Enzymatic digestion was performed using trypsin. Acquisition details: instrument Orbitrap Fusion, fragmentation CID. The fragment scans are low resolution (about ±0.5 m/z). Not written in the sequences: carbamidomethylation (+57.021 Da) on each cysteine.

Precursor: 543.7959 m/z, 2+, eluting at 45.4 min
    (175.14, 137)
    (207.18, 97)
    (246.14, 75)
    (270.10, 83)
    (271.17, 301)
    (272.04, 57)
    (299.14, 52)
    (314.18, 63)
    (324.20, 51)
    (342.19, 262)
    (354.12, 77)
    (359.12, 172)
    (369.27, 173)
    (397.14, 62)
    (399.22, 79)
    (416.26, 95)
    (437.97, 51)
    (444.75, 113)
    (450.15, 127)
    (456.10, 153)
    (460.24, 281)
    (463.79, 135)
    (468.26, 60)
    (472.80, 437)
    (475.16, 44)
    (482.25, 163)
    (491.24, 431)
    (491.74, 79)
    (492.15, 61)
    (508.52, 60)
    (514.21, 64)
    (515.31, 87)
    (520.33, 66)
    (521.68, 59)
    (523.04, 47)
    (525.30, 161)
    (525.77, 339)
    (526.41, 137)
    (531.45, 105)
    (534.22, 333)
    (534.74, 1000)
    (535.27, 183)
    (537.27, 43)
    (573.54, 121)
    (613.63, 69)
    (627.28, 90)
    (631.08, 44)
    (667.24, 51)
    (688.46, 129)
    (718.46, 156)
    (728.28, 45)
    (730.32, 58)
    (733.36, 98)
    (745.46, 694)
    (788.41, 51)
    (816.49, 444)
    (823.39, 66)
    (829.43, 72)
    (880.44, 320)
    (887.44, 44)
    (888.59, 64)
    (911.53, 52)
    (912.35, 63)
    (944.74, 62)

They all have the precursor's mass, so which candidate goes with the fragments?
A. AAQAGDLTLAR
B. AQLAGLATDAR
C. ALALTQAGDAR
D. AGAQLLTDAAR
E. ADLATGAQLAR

The answer is AAQAGDLTLAR, option A.

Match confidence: 99%
Matched peaks:
mz,ion
175.14,y1 +R
246.14,y2 +A
359.12,y3 +L
460.24,y4 +T
573.54,y5 +L
688.46,y6 +D
745.46,y7 +G
816.49,y8 +A
472.80,y9²⁺ +Q
271.17,b3 +AAQ
342.19,b4 +A
399.22,b5 +G
514.21,b6 +D
627.28,b7 +L
463.79,y9-H2O²⁺
324.20,b4-H2O
823.39,b9-H2O
314.18,a4
534.74,parent-H2O²⁺